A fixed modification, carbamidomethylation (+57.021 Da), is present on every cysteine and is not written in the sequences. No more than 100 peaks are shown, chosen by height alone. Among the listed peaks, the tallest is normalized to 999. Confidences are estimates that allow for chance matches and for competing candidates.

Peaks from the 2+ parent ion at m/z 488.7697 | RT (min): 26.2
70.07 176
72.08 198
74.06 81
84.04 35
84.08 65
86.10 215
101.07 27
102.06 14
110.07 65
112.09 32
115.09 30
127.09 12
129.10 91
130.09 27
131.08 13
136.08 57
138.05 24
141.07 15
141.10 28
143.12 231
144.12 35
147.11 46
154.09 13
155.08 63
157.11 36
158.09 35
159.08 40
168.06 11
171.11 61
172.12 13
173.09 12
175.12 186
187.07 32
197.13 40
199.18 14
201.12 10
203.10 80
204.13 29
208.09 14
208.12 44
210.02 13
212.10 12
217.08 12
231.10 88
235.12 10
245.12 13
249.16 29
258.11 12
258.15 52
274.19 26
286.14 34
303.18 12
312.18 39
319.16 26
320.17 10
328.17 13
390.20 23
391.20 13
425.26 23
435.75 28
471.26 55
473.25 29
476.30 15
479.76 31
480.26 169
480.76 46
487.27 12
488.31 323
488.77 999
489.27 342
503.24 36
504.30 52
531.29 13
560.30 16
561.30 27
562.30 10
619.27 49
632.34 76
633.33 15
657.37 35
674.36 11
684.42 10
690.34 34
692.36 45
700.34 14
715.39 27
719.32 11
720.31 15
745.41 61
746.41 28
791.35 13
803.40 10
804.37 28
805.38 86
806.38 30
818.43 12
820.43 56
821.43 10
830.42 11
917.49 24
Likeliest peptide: RYALPNSR, 99%
PTMs: none | Formula: C42H69N15O12 | Monoisotopic mass: 975.5250 Da | Precursor error: -0.2 ppm | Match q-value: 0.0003 | Source protein: ATP-dependent Clp protease proteolytic subunit (clpP, A0A9R0UC39) | Organism: Amycolatopsis mediterranei | Precursor neutral mass: 975.525 Da
Matched peaks:
70.07 imm P
86.10 imm L/I
112.09 imm R-NH3
136.08 imm Y
157.11 y1-H2O
158.09 y1-NH3
175.12 y1
245.12 y2-NH3
473.25 y4
479.76 parent-H2O^2+
480.26 parent-NH3^2+
480.76 parent-NH3^2+ isotope
488.77 parent^2+
489.27 parent^2+ isotope
657.37 y6
715.39 b6
803.40 y7-NH3
820.43 y7
821.43 y7 isotope
Likely also present: AVDEGLADGK [z=2] - y1 147.11, b2 171.11, y2 204.13, b3 286.14, y3 319.16, y4 390.20, y6 560.30, y8 804.37

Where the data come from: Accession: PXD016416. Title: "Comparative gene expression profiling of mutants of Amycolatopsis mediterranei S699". The analysed material came from Amycolatopsis mediterranei S699. The sample: material: cells. The sample was digested using trypsin. Instrument | Q Exactive.